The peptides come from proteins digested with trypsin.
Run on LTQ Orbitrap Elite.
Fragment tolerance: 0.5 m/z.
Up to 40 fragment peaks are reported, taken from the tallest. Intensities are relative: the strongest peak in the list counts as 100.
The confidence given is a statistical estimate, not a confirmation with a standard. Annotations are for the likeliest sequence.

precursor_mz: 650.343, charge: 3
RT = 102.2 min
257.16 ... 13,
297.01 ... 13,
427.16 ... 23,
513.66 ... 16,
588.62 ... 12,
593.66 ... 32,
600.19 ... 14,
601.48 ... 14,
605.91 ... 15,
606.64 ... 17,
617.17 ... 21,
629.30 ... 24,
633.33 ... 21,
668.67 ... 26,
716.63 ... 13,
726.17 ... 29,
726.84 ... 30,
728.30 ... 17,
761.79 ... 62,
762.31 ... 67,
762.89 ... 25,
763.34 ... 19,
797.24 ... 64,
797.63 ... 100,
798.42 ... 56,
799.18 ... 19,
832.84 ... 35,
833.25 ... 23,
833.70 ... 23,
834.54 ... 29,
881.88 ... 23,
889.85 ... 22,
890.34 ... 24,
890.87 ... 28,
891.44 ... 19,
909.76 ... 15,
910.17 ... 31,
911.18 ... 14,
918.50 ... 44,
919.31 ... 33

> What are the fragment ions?
600.19 (y5) | 728.30 (y6) | 513.66 (y9++) | 726.84 (y12++) | 762.31 (y13++) | 797.63 (y14++) | 832.84 (y15++) | 890.34 (y16++) | 593.66 (y16+++) | 918.50 (y17++) | 427.16 (b5) | 257.16 (a3)

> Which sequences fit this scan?
LGNAAADYFIANKIDQPK (99%)

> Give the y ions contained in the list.
y5, y6, y9, y12, y13, y14, y15, y16 and y17.